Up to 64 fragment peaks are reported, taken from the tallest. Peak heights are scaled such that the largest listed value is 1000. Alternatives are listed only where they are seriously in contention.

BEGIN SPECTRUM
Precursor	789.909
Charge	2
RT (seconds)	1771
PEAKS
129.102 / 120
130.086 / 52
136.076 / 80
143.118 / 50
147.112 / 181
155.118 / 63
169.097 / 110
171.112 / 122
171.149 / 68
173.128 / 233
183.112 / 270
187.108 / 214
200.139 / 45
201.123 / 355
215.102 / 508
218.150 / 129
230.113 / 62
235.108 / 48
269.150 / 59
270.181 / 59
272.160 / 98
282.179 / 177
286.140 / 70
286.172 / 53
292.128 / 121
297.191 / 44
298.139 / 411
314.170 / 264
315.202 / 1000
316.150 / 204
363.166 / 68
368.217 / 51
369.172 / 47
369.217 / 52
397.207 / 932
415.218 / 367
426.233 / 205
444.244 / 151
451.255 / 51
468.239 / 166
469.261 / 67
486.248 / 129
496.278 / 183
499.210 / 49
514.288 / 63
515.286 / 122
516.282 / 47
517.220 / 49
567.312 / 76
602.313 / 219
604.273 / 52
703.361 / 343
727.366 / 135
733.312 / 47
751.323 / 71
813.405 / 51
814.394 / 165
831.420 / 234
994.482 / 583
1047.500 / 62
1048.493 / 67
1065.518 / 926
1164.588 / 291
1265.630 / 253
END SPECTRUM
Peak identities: y1 at 147.11, y2 at 218.15, y3 at 315.20, y4 at 444.24, y5 at 515.29, y6 at 602.31, y7 at 703.36, y8 at 831.42, y9 at 994.48, y10 at 1065.52, y11 at 1164.59, y12 at 1265.63, b2 at 215.10, b3 at 314.17, b4 at 415.22, b5 at 514.29, y1-H2O at 129.10, y1-NH3 at 130.09, y2-H2O at 200.14, y2-NH3 at 201.12, y3-H2O at 297.19, y4-H2O at 426.23, y8-H2O at 813.41, y8-NH3 at 814.39, y10-NH3 at 1048.49, b4-H2O at 397.21, b5-H2O at 496.28, b6-H2O at 567.31, b10-NH3 at 1047.50, a2 at 187.11, a3 at 286.17, int VA-CO at 143.12, int PA at 169.10, int VA at 171.11, int QT at 230.11, int AY at 235.11, int TVA at 272.16, int YQ at 292.13, int AEP at 298.14, int DVT at 316.15, int AYQ at 363.17, imm(Y) at 136.08
Suggested sequence: VDVTVAYQTSAEPAK, 99%
Modified residues: none
Calculated monoisotopic mass: 1577.7937 Da
Share of listed intensity explained: 83%
Bond coverage: 13 of 14
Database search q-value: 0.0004
Neutral mass: 1577.803 Da
Termini: one end was not made by the enzyme
Stretches of unproven order: V1-D2

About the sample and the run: The protein sample was treated with trypsin for digestion. The mass spectrometer used was Q Exactive, with HCD as the fragmentation method.